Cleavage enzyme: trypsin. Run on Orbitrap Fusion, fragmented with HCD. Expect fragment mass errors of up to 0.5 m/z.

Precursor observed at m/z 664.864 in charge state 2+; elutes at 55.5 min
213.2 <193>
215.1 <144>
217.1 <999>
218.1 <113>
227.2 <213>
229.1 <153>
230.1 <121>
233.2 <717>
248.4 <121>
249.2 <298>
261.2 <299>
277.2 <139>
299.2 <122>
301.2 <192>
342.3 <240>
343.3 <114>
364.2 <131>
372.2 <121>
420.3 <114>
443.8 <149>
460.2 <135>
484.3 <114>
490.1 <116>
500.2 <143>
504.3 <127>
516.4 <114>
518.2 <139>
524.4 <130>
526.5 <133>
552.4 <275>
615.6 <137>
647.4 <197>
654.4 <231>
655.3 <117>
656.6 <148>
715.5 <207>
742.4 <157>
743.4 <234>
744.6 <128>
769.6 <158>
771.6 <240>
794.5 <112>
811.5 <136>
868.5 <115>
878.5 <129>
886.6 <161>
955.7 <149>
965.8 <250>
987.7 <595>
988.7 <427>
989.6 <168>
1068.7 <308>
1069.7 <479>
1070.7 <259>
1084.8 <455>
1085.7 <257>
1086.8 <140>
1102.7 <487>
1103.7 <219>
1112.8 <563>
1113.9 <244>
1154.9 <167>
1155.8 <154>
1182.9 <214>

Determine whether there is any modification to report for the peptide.
No.

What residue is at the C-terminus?
T, threonine.

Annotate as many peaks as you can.
y2 (217.1), y3 (364.2), y8 (987.7), y9 (1102.7), b2 (227.2), b3 (342.3), b5 (552.4), b8 (965.8), b9 (1112.8), y8 iso1 (988.7), y9 iso1 (1103.7), b9 iso1 (1113.9)

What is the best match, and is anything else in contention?
LLDPIREQFPT - 95%

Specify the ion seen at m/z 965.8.
The signal at m/z 965.8 corresponds to b8, namely the first 8 residues (LLDPIREQ), charge 1+.

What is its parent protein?
L-ascorbate peroxidase 1, cytosolic (APX1, Q05431), residues 80 to 90; number of other genes with the same peptide: 1.

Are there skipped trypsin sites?
No cut occurred after R6, so the count is 1.